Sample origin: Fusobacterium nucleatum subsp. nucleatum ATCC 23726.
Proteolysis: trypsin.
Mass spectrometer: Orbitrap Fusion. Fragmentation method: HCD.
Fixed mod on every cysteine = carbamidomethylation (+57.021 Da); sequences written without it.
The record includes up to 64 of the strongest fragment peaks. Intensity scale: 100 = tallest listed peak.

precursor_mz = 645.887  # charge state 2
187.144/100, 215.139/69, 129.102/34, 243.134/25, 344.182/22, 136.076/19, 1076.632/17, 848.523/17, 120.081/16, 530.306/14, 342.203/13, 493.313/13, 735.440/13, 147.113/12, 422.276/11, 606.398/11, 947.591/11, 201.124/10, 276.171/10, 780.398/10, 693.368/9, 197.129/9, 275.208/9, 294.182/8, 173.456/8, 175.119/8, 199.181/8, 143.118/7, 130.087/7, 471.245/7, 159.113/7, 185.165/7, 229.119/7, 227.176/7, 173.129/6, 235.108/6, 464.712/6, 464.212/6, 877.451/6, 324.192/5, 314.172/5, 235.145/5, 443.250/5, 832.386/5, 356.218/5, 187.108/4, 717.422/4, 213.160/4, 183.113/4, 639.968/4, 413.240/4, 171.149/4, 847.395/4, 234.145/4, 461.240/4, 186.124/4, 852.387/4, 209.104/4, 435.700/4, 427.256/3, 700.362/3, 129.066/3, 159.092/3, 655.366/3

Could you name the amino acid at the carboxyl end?
The residue is lysine (K).

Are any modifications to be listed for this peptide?
No reportable modification.

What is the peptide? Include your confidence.
TLEVIEIAFKK, 99%

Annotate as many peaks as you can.
147.113 = y1, 275.208 = y2, 422.276 = y3, 493.313 = y4, 606.398 = y5, 735.440 = y6, 848.523 = y7, 947.591 = y8, 1076.632 = y9, 215.139 = b2, 344.182 = b3, 443.250 = b4, 129.102 = y1-H2O, 130.087 = y1-NH3, 530.306 = y9-NH3^2+, 197.129 = b2-H2O, 187.144 = a2, 185.165 = internal VI-CO, 201.124 = internal EV-CO, 213.160 = internal VI, 229.119 = internal EV, 243.134 = internal LE, 276.171 = internal FK, 314.172 = internal EIA, 324.192 = internal LEV-H2O, 342.203 = internal LEV, 356.218 = internal IEI, 427.256 = internal IEIA, 461.240 = internal EIAF, 471.245 = internal EVIE, 120.081 = imm F

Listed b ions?
b2, b3 and b4.

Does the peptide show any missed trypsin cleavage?
Missed cleavages: 1; C-terminal to K10.

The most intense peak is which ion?
The ion observed at m/z 187.144 is a2. It represents the first 2 residues (TL), charge 1+, minus CO.

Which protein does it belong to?
Glutamate-1-semialdehyde 2,1-aminomutase (hemL, D5RFT1), residues 417 to 427.